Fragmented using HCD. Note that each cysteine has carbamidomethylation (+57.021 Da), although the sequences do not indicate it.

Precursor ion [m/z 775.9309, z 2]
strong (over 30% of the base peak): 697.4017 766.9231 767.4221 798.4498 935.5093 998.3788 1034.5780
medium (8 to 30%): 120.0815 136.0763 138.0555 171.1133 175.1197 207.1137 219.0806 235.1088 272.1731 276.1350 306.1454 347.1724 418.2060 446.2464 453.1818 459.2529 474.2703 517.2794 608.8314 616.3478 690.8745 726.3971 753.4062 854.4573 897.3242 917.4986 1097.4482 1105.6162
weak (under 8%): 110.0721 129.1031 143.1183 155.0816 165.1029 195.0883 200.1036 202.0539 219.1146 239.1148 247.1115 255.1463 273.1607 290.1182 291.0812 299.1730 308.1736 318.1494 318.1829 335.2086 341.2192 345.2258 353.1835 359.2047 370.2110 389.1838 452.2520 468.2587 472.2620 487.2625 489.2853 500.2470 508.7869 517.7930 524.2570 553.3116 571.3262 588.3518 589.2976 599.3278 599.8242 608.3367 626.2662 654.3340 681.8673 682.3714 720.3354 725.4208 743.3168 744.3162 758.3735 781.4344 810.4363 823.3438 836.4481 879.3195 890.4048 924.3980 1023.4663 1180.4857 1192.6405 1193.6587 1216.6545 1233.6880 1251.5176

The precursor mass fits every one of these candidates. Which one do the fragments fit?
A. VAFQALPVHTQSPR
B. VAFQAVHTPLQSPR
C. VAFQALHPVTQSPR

B. Totals of matched b and y ions: 16 for A, 21 for B and 17 for C.

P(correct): 99%
Labelled peaks: 935.51 [y(8)] | 697.40 [y(6)] | 798.45 [y(7)] | 1034.58 [y(9)] | 767.42 [p-NH3^2] | 766.92 [p-H2O^2] | 1105.62 [y(10)] | 517.28 [b(5)] | 690.87 [y(12)^2] | 854.46 [b(8)] | 120.08 [immonium F] | 347.17 [int(AFQ)] | 276.14 [int(FQ)] | 753.41 [b(7)] | 175.12 [y(1)] | 726.40 [y(13)^2] | 616.35 [b(6)] | 446.25 [b(4)] | 917.50 [y(8)-H2O] | 171.11 [b(2)] | 608.83 [y(11)-NH3^2] | 272.17 [y(2)] | 459.25 [y(8)-H2O^2] | 608.34 [y(11)-H2O^2] | 359.20 [y(3)] | 468.26 [y(8)^2] | 110.07 [immonium H] | 219.11 [int(AF)] | 489.29 [a(5)] | 239.11 [int(HT)] | 255.15 [y(2)-NH3] | 308.17 [int(AVH)] | 682.37 [y(12)-H2O^2 iso1] | 500.25 [b(5)-NH3] | 318.18 [b(3)] | 299.17 [int(QAV)] | 681.87 [y(12)-H2O^2] | 553.31 [y(10)^2] | 517.79 [y(9)^2] | 143.12 [a(2)] | 836.45 [b(8)-H2O] | 487.26 [y(4)] | 508.79 [y(9)-H2O^2] | 200.10 [int(QA)] | 1216.65 [y(11)-NH3] | 588.35 [a(6)]